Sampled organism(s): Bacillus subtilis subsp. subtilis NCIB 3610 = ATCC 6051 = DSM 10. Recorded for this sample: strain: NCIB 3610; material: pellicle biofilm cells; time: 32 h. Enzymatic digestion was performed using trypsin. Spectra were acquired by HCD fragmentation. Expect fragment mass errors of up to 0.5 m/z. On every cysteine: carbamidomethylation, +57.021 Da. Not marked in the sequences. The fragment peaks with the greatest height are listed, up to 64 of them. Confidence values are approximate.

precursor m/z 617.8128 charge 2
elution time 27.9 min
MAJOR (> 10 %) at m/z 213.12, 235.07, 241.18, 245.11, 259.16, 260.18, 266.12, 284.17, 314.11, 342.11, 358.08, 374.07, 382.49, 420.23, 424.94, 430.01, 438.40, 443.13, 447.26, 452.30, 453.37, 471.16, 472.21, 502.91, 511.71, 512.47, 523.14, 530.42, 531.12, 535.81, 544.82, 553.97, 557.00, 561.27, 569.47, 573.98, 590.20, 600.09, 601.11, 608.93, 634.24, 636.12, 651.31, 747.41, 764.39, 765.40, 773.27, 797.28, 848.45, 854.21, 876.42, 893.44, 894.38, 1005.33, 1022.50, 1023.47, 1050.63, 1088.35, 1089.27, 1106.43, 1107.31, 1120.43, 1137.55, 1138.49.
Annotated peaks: y2 +HK 284.17, y6 651.31, y7 +I 764.39, y8 +E 893.44, y8++ 447.26, y9 +E 1022.50, y9++ 511.71, y10 +D 1137.55, y10++ 569.47, b2 +PD 213.12, b3 +E 342.11, b4 +E 471.16, b7 +IGR 797.28, b10 +GPH 1088.35, y2-H2O 266.12, y4-H2O 420.23, y7-NH3 747.41, y8-NH3 876.42, a3 314.11, a4 443.13, y4 or y8-H2O++ 438.40, prec-H2O++ 608.93, b4 iso1 472.21, y7 iso1 765.40, y9 iso1 1023.47, b10 iso1 1089.27, y10 iso1 1138.49
Rank 1: PDEEIGRGPHK, 0.99
Precursor mass error: +0.7 ppm
Backbone bonds with an ion: 8 of 10
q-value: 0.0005
Precursor neutral mass: 1233.611 Da
Specificity: one end was not made by the enzyme
Order not shown by the fragments: G6-R7, G8-P9